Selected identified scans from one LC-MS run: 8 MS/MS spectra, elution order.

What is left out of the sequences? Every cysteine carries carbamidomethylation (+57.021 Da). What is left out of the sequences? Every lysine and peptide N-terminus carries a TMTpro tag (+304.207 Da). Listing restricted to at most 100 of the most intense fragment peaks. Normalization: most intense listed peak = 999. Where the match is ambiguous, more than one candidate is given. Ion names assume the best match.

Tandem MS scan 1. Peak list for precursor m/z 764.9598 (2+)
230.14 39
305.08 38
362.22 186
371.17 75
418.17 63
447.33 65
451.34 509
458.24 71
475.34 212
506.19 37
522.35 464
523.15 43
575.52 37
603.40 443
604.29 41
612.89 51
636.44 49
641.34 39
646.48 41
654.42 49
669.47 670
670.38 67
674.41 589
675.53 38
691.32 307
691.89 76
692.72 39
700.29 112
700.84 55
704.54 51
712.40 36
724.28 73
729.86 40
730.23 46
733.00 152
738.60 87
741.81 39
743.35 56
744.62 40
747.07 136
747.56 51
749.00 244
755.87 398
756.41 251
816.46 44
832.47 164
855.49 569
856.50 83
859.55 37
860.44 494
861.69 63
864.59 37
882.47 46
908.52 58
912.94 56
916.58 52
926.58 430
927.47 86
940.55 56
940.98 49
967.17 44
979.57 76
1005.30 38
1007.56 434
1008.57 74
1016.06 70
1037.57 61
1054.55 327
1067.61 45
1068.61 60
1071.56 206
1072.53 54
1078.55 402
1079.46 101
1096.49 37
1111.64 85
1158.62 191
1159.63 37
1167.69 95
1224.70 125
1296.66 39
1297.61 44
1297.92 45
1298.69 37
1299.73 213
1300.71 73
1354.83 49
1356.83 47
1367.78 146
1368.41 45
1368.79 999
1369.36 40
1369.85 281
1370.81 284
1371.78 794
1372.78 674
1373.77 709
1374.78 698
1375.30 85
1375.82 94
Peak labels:
- 451.34: y1 +K
- 522.35: y2 +A
- 669.47: y3 +F
- 855.49: y4 +W
- 926.58: y5 +A
- 1054.55: y6 +Q
- 1167.69: y7 +L
- 362.22: b1 +G
- 475.34: b2 +L
- 603.40: b3 +Q
- 674.41: b4 +A
- 860.44: b5 +W
- 1007.56: b6 +F
- 1078.55: b7 +A
- 908.52: y5-18
- 1037.57: y6-17
- 447.33: a2
- 832.47: a5
- 979.57: a6
- 755.87: precursor-18(2+)
- 604.29: b3 13C
- 670.38: y3 13C
- 675.53: b4 13C
- 856.50: y4 13C
- 927.47: y5 13C
- 1008.57: b6 13C
- 1079.46: b7 13C
Top candidate: GLQAWFAK
Certainty: 99%
Modifications: only the fixed ones
Observed mass: 1527.905 Da
Order not shown by the fragments: none

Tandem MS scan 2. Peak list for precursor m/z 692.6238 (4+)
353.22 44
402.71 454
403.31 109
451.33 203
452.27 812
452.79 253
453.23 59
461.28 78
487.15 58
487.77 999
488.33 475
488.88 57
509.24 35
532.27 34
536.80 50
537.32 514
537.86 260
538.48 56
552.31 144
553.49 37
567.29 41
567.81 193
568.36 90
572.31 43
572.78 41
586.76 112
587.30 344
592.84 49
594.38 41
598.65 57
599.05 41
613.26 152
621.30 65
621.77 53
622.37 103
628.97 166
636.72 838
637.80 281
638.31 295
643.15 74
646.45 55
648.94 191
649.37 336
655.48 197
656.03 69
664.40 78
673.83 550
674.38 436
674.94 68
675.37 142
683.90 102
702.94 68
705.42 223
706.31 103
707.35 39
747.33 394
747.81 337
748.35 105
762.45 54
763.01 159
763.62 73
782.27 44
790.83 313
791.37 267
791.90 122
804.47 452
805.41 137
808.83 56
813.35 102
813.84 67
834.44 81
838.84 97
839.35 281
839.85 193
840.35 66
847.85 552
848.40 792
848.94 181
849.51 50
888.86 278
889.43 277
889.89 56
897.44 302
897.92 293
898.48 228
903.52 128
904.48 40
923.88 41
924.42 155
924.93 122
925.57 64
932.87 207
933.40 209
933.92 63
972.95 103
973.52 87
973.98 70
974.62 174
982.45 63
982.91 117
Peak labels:
- 673.83: y12(2+)
- 747.33: y13(2+) +F
- 790.83: y14(2+) +S
- 848.40: y15(2+) +N
- 897.44: y16(2+) +V
- 932.87: y17(2+) +A
- 982.45: y18(2+) +V
- 461.28: b2 +GV
- 705.42: b4 +PF
- 804.47: b5 +V
- 903.52: b6 +V
- 974.62: b7 +A
- 834.44: y7-17
- 706.31: b4 13C
- 805.41: b5 13C
- 904.48: b6 13C
Top candidate: GVPFVVAVNSFPDAPDHPVETLR
Certainty: 99%
Modifications: only the fixed ones
Observed mass: 2766.466 Da
Order not shown by the fragments: G1-V2, P3-F4, P12-R23

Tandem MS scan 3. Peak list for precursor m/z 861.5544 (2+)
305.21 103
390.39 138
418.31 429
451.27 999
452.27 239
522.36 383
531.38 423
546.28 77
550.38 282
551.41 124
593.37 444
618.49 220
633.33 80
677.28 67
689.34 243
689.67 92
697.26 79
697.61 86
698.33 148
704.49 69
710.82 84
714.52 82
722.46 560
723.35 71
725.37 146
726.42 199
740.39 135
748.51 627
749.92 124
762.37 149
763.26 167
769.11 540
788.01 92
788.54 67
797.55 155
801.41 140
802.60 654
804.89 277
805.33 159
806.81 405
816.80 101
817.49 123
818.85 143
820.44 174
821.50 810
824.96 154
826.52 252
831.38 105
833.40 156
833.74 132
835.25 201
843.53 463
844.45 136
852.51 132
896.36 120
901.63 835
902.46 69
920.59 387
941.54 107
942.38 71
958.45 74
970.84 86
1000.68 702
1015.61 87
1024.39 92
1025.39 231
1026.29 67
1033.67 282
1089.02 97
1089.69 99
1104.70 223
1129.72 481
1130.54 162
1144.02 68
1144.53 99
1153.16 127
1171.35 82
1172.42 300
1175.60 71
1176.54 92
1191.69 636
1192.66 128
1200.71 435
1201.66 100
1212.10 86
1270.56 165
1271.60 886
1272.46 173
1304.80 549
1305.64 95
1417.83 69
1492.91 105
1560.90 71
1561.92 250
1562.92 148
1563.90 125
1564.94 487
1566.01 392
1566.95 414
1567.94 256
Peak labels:
- 451.27: y1 +K
- 522.36: y2 +A
- 593.37: y3 +A
- 722.46: y4 +E
- 821.50: y5 +V
- 920.59: y6 +V
- 1033.67: y7 +L
- 1104.70: y8 +A
- 1191.69: y9 +S
- 1304.80: y10 +I
- 418.31: b1 +L
- 531.38: b2 +I
- 618.49: b3 +S
- 689.34: b4 +A
- 802.60: b5 +L
- 901.63: b6 +V
- 1000.68: b7 +V
- 1129.72: b8 +E
- 1200.71: b9 +A
- 704.49: y4-18
- 1015.61: y7-18
- 390.39: a1
- 852.51: precursor-18(2+)
- 452.27: y1 13C
- 723.35: y4 13C
- 902.46: b6 13C
- 1130.54: b8 13C
- 1192.66: y9 13C
- 1201.66: b9 13C
- 1305.64: y10 13C
Top candidate: LISALVVEAAK
Certainty: 99%
Modifications: only the fixed ones
Observed mass: 1721.094 Da
Order not shown by the fragments: none

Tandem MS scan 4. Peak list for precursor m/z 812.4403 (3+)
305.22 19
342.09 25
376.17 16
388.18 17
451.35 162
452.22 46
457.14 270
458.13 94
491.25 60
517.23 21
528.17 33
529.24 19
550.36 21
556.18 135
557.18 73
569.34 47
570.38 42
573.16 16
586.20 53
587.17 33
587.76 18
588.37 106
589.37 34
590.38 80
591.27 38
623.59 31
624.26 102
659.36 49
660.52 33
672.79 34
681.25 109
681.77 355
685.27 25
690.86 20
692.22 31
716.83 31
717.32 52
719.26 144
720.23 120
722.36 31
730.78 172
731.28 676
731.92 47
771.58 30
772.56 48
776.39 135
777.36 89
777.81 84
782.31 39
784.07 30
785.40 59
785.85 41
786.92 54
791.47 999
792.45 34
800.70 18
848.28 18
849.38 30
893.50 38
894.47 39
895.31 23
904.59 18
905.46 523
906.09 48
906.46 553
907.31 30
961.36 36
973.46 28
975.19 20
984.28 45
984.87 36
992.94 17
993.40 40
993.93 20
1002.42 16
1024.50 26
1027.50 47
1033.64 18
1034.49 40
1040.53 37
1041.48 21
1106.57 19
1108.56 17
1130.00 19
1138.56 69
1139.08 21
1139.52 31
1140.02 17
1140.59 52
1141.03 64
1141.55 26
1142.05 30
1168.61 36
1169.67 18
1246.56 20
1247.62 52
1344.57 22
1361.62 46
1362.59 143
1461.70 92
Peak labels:
- 451.35: y1 +K
- 588.37: y2 +H
- 659.36: y3 +A
- 491.25: b2 +AD
- 590.38: b3 +V
- 893.50: b6 +GM[Oxidation]V
- 1040.53: b7 +F
- 1168.61: b8 +Q
- 776.39: b5-18
- 452.22: y1 13C
- 589.37: y2 13C
- 591.27: b3 13C
- 1041.48: b7 13C
- 1169.67: b8 13C
Top candidate: ADVGM[Oxidation]VFQSFNLFAHK
Certainty: 90%
Modifications: oxidation on M5
Observed mass: 2434.299 Da
Order not shown by the fragments: A1-D2, G4-V6, S9-F13

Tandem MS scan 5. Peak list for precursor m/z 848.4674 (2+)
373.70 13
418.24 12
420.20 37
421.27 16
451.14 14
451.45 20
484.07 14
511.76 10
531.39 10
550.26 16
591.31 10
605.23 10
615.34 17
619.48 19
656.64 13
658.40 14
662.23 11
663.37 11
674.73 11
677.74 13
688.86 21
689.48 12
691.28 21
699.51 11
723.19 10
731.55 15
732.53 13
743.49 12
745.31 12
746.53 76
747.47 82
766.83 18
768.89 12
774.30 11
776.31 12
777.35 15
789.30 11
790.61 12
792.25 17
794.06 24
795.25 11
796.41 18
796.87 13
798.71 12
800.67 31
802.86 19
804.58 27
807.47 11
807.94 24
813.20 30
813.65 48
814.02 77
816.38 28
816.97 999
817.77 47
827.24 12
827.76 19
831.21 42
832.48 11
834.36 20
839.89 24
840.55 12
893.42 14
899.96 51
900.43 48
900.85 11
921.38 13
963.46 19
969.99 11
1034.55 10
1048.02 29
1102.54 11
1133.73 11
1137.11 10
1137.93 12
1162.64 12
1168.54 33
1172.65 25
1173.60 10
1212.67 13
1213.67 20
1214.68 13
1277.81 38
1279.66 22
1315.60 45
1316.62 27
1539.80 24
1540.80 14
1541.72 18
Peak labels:
- 420.20: y4
Top candidate: LLM[Oxidation]ELLGADSSAR
Certainty: 90%
Modifications: oxidation on M3
Observed mass: 1694.920 Da
Order not shown by the fragments: L1-D9, S10-R13

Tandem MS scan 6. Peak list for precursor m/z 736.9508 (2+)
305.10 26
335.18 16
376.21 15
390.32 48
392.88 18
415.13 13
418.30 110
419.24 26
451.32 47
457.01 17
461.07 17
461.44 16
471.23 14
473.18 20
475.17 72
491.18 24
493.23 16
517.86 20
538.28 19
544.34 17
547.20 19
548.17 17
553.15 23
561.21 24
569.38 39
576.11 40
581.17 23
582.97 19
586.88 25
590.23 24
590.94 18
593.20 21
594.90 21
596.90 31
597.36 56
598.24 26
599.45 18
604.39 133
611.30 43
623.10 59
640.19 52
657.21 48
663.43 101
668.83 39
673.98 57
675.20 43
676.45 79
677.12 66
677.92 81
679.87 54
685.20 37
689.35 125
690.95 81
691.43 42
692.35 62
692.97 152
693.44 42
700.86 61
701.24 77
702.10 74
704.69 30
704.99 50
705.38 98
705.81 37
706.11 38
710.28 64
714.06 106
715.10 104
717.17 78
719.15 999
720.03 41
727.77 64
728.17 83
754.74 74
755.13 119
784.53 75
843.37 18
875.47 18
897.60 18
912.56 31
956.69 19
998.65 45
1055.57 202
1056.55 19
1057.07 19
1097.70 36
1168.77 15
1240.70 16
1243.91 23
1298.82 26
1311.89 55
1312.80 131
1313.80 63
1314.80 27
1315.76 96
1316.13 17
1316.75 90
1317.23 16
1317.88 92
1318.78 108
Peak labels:
- 561.21: y4
- 689.35: y5 +Q
- 998.65: y8 +PLV
- 1055.57: y9 +G
- 418.30: b1 +I
- 475.17: b2 +G
- 784.53: b5 +PLV
- 912.56: b6 +Q
- 1298.82: b9 +LLC
- 390.32: a1
- 728.17: precursor-18(2+)
- 419.24: b1 13C
- 1056.55: y9 13C
Top candidate: IGPLVQLLCR
Certainty: 90%
Modifications: only the fixed ones
Observed mass: 1471.887 Da
Order not shown by the fragments: P3-V5, L7-C9

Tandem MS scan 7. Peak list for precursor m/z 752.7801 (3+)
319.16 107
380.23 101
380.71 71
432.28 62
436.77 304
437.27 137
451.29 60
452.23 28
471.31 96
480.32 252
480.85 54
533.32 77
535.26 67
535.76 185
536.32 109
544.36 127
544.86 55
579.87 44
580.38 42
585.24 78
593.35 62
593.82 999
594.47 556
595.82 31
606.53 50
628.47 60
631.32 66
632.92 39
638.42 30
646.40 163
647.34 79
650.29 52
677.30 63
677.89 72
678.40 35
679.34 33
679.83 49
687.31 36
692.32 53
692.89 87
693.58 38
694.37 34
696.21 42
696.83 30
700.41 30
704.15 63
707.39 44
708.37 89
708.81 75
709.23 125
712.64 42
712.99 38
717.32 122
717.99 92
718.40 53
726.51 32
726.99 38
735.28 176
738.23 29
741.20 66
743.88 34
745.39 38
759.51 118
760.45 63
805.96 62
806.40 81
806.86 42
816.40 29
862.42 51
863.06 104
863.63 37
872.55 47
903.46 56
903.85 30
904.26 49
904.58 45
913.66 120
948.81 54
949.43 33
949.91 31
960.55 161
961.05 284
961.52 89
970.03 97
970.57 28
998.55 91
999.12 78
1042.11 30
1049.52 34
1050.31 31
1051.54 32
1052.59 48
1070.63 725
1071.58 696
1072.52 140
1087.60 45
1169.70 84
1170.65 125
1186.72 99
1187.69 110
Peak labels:
- 319.16: y3 +GSR
- 432.28: y4 +L
- 533.32: y5 +T
- 745.39: y7 +VI
- 1070.63: y10 +PEV
- 535.76: y10(2+)
- 1169.70: y11 +V
- 692.89: y13(2+) +SQ
- 759.51: b6
- 380.23: b6(2+)
- 872.55: b7 +L
- 436.77: b7(2+)
- 480.32: b8(2+) +S
- 1087.60: b9 +Q
- 544.36: b9(2+)
- 1186.72: b10 +V
- 593.82: b10(2+)
- 970.03: b17(2+)
- 998.55: b18(2+) +G
- 960.55: b17-18(2+)
- 646.40: y6 or b5
- 806.40: y15(2+) or b14(2+)
- 760.45: b6 13C
Top candidate: AAAGALLSQVPEVVITLGSR
Certainty: 90%
Modifications: only the fixed ones
Observed mass: 2255.318 Da
Order not shown by the fragments: A1-L6, P11-V13, V14-I15, S19-R20

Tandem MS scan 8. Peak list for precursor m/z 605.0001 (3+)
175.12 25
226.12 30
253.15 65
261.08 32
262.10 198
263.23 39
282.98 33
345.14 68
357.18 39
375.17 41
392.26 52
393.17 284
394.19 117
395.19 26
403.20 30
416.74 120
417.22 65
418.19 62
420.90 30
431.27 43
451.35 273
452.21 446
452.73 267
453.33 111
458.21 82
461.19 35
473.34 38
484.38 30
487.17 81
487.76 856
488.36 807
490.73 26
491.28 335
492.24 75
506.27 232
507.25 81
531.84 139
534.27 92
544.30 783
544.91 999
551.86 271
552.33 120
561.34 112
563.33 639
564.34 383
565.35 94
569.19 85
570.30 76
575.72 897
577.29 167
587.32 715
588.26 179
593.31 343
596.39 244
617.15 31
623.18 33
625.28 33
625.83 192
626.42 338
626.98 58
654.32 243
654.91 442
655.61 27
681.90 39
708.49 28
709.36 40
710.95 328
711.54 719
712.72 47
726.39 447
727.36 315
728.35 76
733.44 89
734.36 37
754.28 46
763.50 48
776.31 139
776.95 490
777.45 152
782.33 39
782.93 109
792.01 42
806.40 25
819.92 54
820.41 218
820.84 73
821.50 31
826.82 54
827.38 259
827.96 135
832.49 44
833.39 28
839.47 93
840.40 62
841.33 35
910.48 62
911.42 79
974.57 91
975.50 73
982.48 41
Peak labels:
- 175.12: y1 +R
- 262.10: y2 +S
- 393.17: y3 +M
- 506.27: y4 +L
- 563.33: y5 +G
- 726.39: y6 +Y
- 839.47: y7 +L
- 910.48: y8 +A
- 491.28: y9(2+) +A
- 733.44: b4
- 832.49: b5 +V
- 974.57: b7 +AA
- 487.76: b7(2+)
- 544.30: b8(2+) +L
- 625.83: b9(2+) +Y
- 710.95: b11(2+) +GL
- 776.31: b12(2+) +M
- 820.41: b13(2+) +S
- 375.17: y3-18
- 507.25: y4 13C
- 734.36: b4 13C
- 833.39: b5 13C
- 840.40: y7 13C
Top candidate: ALDEVAALYGLMSR
Certainty: 99%
Modifications: only the fixed ones
Observed mass: 1811.978 Da
Order not shown by the fragments: A1-E4

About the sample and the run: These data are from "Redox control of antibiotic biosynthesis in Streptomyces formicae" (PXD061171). Source organism: Streptomyces formicae. Sample details: material: whole-cell biomass; medium: SFM agar; time: 5 days growth. enzyme=trypsin. Fragmentation was carried out by CID, with Orbitrap Eclipse as the instrument. Fragment masses are of low resolution, good to about 0.5 m/z.